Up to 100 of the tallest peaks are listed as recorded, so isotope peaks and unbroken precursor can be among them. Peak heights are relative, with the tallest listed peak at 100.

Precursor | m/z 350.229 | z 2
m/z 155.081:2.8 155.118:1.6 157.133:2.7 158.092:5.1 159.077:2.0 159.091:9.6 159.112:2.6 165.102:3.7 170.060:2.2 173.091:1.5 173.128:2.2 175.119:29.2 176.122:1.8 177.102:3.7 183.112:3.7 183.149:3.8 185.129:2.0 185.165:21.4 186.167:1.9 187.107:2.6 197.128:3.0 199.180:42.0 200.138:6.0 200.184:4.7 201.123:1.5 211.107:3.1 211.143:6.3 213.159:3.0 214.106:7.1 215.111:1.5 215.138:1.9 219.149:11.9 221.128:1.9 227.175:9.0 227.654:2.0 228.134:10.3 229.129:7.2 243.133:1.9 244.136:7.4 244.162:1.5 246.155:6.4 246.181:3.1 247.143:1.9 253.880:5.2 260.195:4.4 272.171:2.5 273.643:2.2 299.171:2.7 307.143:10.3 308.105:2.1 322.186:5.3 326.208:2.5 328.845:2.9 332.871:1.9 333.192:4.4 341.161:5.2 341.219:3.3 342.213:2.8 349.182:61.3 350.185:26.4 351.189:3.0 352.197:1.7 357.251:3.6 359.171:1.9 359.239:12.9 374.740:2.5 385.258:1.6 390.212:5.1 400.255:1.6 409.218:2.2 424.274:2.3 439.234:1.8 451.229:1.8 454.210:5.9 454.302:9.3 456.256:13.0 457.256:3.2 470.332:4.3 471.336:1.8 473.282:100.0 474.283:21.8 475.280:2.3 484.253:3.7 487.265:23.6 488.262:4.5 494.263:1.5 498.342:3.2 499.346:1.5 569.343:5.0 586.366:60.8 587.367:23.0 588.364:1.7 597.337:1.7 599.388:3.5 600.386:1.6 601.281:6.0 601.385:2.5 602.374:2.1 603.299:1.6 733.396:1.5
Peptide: IIGGIAR (confidence 0.50) / LIGGIAR (confidence 0.50)
The I/L forms fit the peaks equally well.
Measured neutral mass: 698.443 Da
Assignments (first sequence):
  473.282 y(5)
  586.366 y(6)
  199.180 a(2)
  175.119 y(1)
  587.367 y(6) M+1
  474.283 y(5) M+1
  456.256 y(5)-NH3
  359.239 y(3)
  228.134 internal IGG
  454.302 b(5)
  227.175 b(2)
  229.129 y(2)-NH3
  246.155 y(2)
  158.092 y(1)-NH3
  569.343 y(6)-NH3
  200.184 a(2) M+1
  341.219 b(4)
  457.256 y(5)-NH3 M+1
  342.213 y(3)-NH3
  157.133 internal IA-CO
  299.171 internal GGIA
  185.129 internal IA
  176.122 y(1) M+1

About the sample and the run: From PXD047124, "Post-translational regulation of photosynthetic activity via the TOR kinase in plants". Sample from Nicotiana benthamiana. Experimental condition: material: leaf; treatment: biotin labelling; time: 2 h; extract: streptavidin enrichment of biotinylated proteins. Proteolysis: trypsin. Setup: Q Exactive, HCD.